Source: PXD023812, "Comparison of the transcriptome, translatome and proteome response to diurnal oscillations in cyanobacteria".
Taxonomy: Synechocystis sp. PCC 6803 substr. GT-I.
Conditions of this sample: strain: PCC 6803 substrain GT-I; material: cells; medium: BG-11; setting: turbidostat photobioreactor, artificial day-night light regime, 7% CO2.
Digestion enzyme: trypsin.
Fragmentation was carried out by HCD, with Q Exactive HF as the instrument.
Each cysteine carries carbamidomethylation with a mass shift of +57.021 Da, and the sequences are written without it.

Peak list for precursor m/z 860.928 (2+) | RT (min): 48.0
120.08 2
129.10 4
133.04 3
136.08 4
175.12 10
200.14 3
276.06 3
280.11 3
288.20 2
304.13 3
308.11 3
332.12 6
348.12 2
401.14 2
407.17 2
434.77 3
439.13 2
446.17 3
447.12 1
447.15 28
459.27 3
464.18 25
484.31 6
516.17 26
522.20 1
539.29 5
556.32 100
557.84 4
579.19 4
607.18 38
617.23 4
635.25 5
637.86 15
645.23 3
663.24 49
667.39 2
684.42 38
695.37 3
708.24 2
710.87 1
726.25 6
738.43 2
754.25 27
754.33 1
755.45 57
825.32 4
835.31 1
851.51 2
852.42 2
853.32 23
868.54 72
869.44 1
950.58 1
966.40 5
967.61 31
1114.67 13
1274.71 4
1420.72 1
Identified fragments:
120.08	imm(F)
133.04	imm(C(cam))
136.08	imm(Y)
175.12	y1
200.14	internal AK
276.06	internal DC
280.11	internal CF-CO
288.20	y2
304.13	a3
308.11	internal CF
332.12	b3
407.17	internal CFV
434.77	y8^2
439.13	internal YDC
447.15	b4
459.27	y4
484.31	y9^2
522.20	internal DCFV
539.29	y5-NH3
556.32	y5
557.84	y10^2
579.19	a5
607.18	b5
637.86	y11^2
667.39	y6-NH3
684.42	y6
695.37	y12^2
726.25	a6
738.43	y7-NH3
754.25	b6
755.45	y7
825.32	a7
835.31	b7-H2O
851.51	y8-NH3
852.42	p-NH3^2
853.32	b7
868.54	y8
950.58	y9-NH3
966.40	b8
967.61	y9
1114.67	y10
1274.71	y11
Match: [Gln->pyro-Glu]-QGYDCFVLAKPGNIR
ID confidence: 99%
Mods: cyclisation to pyroglutamate on the N-terminus
Formula: C77H117N21O22S
Explained intensity: 81%
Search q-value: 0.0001
Source protein: Sensory transduction histidine kinase (slr0073, Q55788)
Position in protein: 252-266
Species: Synechocystis sp.
Precursor neutral mass: 1719.841 Da
Stretches of unproven order: Q1-Y3, G12-N13